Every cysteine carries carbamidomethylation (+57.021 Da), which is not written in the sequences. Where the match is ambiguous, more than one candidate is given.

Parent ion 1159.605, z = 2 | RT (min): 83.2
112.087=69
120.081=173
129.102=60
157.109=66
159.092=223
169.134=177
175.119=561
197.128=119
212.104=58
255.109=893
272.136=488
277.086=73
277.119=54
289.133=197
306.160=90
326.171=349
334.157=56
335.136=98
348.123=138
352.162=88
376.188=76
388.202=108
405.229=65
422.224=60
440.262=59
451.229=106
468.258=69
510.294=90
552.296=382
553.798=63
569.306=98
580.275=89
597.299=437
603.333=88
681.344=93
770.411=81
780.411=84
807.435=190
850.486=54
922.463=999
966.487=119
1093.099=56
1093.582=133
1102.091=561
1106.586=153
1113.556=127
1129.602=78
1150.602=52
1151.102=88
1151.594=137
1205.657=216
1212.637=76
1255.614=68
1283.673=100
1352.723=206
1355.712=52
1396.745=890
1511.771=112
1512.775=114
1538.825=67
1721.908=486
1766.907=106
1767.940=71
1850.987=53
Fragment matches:
112.087 → Imm-R-NH3
120.081 → Imm-F
157.109 → y1-H2O
159.092 → Imm-W
169.134 → internal PV-CO
175.119 → y1
197.128 → internal PV
255.109 → b2-NH3
272.136 → b2
277.119 → internal EF
289.133 → y2-NH3
306.160 → y2
326.171 → internal PVE
334.157 → internal FW
352.162 → b3-NH3
376.188 → internal VEF
388.202 → y3-NH3
405.229 → y3
440.262 → a4
451.229 → b4-NH3
468.258 → b4
510.294 → internal PLDLA
552.296 → y4
553.798 → b10(2+)
569.306 → a5
580.275 → b5-NH3
597.299 → b5
603.333 → b11(2+)
681.344 → y5
780.411 → y6
807.435 → b7
922.463 → b8
966.487 → y7
1093.582 → y18-NH3(2+)
1102.091 → y18(2+)
1106.586 → b10
1113.556 → y8
1150.602 → p-H2O(2+)
1151.102 → p-NH3(2+)
1151.594 → p-NH3(2+) iso1
1205.657 → b11
1212.637 → y9
1283.673 → y10
1352.723 → b12
1396.745 → y11
1511.771 → y12
1512.775 → y12 iso1
1721.908 → y14
1766.907 → b15
Best match: DRPVEPLDLAVFWVEFVMR
Match confidence: secure, 99%
Other candidates: none
Theoretical neutral mass: 2317.1929 Da; Intensity explained: 91%; Backbone bonds with an ion: 16 of 18; Observed mass: 2317.195 Da

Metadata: The biological material was derived from Homo sapiens. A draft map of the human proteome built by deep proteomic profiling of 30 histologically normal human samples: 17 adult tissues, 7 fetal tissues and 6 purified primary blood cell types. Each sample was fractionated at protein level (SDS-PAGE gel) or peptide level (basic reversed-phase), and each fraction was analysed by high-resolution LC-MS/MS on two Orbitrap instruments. Recorded for this sample: clinical group: histologically normal; time: adult; material: liver; extract: SDS-PAGE gel protein fractionation; method: gel fractionation, LTQ Orbitrap Elite; fraction: 10. Proteins were subjected to digestion with trypsin. The experiment used HCD for fragmentation.